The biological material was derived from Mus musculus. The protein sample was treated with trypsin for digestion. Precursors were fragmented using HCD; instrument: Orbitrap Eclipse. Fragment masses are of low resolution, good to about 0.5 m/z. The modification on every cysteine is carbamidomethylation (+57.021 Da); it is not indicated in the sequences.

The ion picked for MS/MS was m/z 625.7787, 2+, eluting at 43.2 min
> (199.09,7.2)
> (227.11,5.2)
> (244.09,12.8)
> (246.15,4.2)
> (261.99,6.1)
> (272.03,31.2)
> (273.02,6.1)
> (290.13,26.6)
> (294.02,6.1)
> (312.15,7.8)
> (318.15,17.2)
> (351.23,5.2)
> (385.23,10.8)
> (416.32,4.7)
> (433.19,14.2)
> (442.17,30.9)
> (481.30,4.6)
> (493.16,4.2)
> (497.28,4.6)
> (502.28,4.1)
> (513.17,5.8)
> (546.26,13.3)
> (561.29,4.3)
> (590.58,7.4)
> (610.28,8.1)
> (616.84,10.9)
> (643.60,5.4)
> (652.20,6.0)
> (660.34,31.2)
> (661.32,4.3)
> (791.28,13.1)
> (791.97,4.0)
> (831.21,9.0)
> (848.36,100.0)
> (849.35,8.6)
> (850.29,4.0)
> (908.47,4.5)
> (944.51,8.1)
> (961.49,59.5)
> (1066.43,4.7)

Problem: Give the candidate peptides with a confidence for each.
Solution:
- ECLGMNLDGNK [very high]

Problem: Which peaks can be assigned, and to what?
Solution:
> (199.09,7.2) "?"
> (227.11,5.2) "?"
> (244.09,12.8) "y(2)-NH3"
> (246.15,4.2) "?"
> (261.99,6.1) "a(2)"
> (272.03,31.2) "b(2)-H2O"
> (273.02,6.1) "?"
> (290.13,26.6) "b(2)"
> (294.02,6.1) "?"
> (312.15,7.8) "?"
> (318.15,17.2) "y(3)"
> (351.23,5.2) "?"
> (385.23,10.8) "b(3)-H2O"
> (416.32,4.7) "?"
> (433.19,14.2) "y(4)"
> (442.17,30.9) "b(4)-H2O"
> (481.30,4.6) "y(9)++"
> (493.16,4.2) "?"
> (497.28,4.6) "?"
> (502.28,4.1) "?"
> (513.17,5.8) "?"
> (546.26,13.3) "y(5)"
> (561.29,4.3) "y(10)++"
> (590.58,7.4) "?"
> (610.28,8.1) "?"
> (616.84,10.9) "prec-H2O++"
> (643.60,5.4) "?"
> (652.20,6.0) "?"
> (660.34,31.2) "y(6)"
> (661.32,4.3) "y(6) iso1"
> (791.28,13.1) "y(7)"
> (791.97,4.0) "?"
> (831.21,9.0) "?"
> (848.36,100.0) "y(8)"
> (849.35,8.6) "y(8) iso1"
> (850.29,4.0) "?"
> (908.47,4.5) "?"
> (944.51,8.1) "y(9)-NH3"
> (961.49,59.5) "y(9)"
> (1066.43,4.7) "?"

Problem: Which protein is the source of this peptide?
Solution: tRNA (guanine(6)-N(2))-methyltransferase THUMP3 (Thumpd3, P97770), residues 11 to 21.

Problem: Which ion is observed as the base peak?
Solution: You are looking at y(8) at m/z 848.36, which corresponds to the last 8 residues (GMNLDGNK), charge 1+.

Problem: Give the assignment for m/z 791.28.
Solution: m/z 791.28 is assigned as y(7), that is, the last 7 residues (MNLDGNK), charge 1+.

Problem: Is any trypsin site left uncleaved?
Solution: There are none.